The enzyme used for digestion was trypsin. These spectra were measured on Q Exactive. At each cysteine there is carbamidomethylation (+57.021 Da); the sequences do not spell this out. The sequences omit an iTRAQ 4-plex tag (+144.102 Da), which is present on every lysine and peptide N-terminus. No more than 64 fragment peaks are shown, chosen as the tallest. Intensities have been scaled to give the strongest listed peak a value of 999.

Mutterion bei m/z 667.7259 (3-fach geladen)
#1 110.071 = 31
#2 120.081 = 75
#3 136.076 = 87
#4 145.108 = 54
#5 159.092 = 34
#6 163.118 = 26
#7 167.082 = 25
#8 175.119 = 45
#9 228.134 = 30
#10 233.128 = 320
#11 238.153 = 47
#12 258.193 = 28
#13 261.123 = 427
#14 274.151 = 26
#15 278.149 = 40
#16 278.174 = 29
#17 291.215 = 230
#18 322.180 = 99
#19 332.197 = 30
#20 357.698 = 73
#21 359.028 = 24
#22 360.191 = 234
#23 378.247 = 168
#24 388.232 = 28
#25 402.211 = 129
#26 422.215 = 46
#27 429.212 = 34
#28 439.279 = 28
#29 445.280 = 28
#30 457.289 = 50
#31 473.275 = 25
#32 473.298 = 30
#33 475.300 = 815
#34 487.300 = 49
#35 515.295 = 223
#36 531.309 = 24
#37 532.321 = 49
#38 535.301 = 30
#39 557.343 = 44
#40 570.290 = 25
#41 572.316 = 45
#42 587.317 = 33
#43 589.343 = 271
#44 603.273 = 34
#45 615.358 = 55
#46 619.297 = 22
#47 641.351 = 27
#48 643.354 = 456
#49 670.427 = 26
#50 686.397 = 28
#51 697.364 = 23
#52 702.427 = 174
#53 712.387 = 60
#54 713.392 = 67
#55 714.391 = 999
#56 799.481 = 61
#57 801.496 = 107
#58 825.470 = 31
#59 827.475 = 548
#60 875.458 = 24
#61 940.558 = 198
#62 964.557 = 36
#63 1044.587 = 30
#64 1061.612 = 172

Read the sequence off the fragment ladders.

The precursor, m/z 667.7259 with charge state 3+, has neutral mass 2000.156 Da.

The y series goes from the C-terminus, and its starting value is water plus a proton (19.018):
y1 291.215: +272.197 = K(+144.10)
y2 378.247: +87.032 = S
y3 475.300: +97.053 = P
y4 589.343: +114.043 = N
y5 702.427: +113.084 = L/I
y6 801.496: +99.069 = V
y7 964.557: +163.061 = Y
y8 1061.612: +97.055 = P
Gap from the last y ion to MH+: 939.55 = a stretch that the mass alone does not identify

Here is the b series, read from the N-terminus and starting from a proton (1.007):
b1 274.151: +273.144 = E with the terminal +144.10
b2 402.211: +128.060 = Q
b3 515.295: +113.084 = L/I
b4 643.354: +128.059 = Q
b5 714.391: +71.037 = A
b6 827.475: +113.084 = L/I
b7 940.558: +113.083 = L/I

Peptide: EQLQALIPYVLNPSK | calculated mass: 2000.155 Da. These steps cannot tell L from I.

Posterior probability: 99%
Peaks accounted for: {"714.39": "b5+", "475.30": "y3+", "827.48": "b6+", "643.35": "b4+", "261.12": "internal-PY", "233.13": "internal-PY-CO", "589.34": "y4+", "360.19": "internal-PYV", "291.22": "y1+", "515.30": "b3+", "940.56": "b7+", "702.43": "y5+", "1061.61": "y8+", "378.25": "y2+", "402.21": "b2+", "801.50": "y6+", "136.08": "immonium Y", "799.48": "a6+", "615.36": "a4+", "145.11": "intact tag", "457.29": "y3-H2O+", "487.30": "a3+", "238.15": "y3++", "572.32": "y4-NH3+", "964.56": "y7+", "587.32": "internal-PYVLN", "1044.59": "y8-NH3+", "228.13": "internal-LN", "686.40": "a5+", "274.15": "b1+", "473.28": "internal-IPYV", "531.31": "y8++", "697.36": "b5-NH3+"}